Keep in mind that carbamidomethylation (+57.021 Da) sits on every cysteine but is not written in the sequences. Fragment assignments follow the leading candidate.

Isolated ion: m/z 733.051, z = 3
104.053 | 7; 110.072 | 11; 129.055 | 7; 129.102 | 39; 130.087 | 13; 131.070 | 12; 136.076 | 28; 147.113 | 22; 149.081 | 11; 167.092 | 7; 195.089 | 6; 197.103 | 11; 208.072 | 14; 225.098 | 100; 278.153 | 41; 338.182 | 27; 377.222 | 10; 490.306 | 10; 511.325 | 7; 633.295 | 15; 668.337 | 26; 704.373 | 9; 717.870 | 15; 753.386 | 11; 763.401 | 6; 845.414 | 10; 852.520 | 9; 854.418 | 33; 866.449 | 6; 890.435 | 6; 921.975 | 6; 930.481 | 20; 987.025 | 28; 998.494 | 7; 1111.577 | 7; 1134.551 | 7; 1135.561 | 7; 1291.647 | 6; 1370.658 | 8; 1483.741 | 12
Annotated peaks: 104.053 M immonium | 110.072 H immonium | 129.102 y1-H2O | 130.087 y1-NH3 | 147.113 y1 | 197.103 a2 | 225.098 b2 | 278.153 y2 | 338.182 b3 | 377.222 y3 | 490.306 y4 | 668.337 b11 2+ | 717.870 b12 2+ | 753.386 b13 2+ | 763.401 y7 | 845.414 b15-H2O 2+ | 854.418 b15 2+ | 866.449 y15 2+ | 921.975 y16-NH3 2+ | 930.481 y16 2+ | 987.025 y17 2+
Suggested sequence: SHIQQLRVEEDVASDLVMK
Confidence: 0.99
Monoisotopic mass: 2196.1209 Da; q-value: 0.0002; Source protein: UDP-glucose:glycoprotein glucosyltransferase 1 (UGGT1, Q9NYU2); Organism: Homo sapiens; Measured neutral mass: 2196.131 Da

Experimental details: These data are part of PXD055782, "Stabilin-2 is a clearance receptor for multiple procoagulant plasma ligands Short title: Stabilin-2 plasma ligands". The sample was sourced from Homo sapiens. Sample details: material: cultured cells incubated with human plasma; treatment: human plasma and biotin (TurboID proximity labeling); extract: streptavidin pull-down of biotinylated proteins. The digestion used trypsin. The peptide ions were fragmented by HCD; the mass spectrometer was Q Exactive.